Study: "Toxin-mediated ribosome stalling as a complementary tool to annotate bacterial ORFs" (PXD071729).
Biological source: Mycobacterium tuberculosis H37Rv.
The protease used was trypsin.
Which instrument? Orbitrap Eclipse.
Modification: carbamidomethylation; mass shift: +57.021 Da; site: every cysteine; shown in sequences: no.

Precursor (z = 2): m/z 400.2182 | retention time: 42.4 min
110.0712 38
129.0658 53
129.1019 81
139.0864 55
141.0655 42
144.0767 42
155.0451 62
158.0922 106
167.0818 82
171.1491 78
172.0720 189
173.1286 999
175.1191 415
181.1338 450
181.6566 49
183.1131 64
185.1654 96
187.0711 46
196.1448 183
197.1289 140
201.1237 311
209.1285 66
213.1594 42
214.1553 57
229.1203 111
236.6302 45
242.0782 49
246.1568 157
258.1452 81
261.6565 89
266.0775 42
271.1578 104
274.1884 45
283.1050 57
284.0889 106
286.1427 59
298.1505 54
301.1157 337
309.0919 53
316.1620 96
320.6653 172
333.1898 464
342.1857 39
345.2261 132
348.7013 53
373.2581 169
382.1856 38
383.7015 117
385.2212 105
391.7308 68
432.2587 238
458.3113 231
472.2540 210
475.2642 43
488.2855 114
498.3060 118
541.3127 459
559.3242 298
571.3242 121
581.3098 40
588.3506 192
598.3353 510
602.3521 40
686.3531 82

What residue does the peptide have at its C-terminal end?
Arginine [R].

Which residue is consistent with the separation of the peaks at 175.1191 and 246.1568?
Taking the difference yields 71.0377, in agreement with alanine (A), residue mass 71.0371.

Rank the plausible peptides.
IDVPEAR (high)

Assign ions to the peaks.
175.1191 y_1; 201.1237 a_2; 472.2540 y_4; 246.1568 y_2; 571.3242 y_5; 229.1203 b_2; 158.0922 y_1-17; 686.3531 y_6; 236.6302 y_4^2

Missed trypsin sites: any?
None were missed.